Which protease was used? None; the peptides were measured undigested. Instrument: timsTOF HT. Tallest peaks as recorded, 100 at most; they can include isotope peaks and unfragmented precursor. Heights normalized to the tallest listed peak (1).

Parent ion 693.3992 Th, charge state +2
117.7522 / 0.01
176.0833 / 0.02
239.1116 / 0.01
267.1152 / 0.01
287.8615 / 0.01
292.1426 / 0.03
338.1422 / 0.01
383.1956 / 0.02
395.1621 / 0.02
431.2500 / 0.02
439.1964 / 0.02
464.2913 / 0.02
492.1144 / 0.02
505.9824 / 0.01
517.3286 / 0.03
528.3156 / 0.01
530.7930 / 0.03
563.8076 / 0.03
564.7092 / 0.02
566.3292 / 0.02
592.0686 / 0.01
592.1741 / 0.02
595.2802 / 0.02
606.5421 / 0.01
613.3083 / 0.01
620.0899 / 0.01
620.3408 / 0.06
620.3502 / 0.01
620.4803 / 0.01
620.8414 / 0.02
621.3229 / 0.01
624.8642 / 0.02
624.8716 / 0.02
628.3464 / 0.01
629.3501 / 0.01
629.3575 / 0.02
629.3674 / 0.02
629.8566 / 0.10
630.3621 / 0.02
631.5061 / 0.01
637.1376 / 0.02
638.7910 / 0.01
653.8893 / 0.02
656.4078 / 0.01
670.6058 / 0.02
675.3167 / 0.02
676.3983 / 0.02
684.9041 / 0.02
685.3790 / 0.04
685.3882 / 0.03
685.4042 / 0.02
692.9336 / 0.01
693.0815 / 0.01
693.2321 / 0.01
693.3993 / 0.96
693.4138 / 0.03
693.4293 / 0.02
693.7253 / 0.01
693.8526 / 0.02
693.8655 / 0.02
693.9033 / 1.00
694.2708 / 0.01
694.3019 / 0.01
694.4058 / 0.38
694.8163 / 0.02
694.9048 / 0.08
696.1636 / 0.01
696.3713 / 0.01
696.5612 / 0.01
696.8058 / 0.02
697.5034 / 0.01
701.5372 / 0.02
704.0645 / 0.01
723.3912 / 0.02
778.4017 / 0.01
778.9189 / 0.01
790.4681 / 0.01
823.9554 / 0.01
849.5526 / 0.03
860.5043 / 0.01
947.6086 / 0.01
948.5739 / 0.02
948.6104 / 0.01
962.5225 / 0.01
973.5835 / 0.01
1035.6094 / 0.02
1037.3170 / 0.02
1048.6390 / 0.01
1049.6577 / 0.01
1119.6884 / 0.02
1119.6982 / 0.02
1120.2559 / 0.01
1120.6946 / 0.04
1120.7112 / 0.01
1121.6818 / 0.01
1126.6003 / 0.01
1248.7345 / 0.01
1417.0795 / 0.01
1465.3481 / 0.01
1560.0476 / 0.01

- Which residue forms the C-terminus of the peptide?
  It is lysine (K).

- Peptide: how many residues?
  Peptide length = 13 residues.

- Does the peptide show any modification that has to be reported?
  Negative.

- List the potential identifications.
  HEATVGKAKGFLK, probability 99%

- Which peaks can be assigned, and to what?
  239.11: a_2
338.14: b_3
439.20: b_4
464.29: y_4
563.81: b_11²⁺
595.28: b_6
620.35: b_12²⁺
624.87: y_12²⁺
693.40: prec²⁺
723.39: b_7
947.61: y_9
948.61: y_9+i
962.52: b_10-NH3
1048.64: y_10
1119.69: y_11
1126.60: b_11
1248.73: y_12

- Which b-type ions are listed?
  b3, b4, b6, b7, b11 and b12.

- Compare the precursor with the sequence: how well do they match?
  The calculated value is m/z 693.3986, and the resulting error is +0.8 ppm.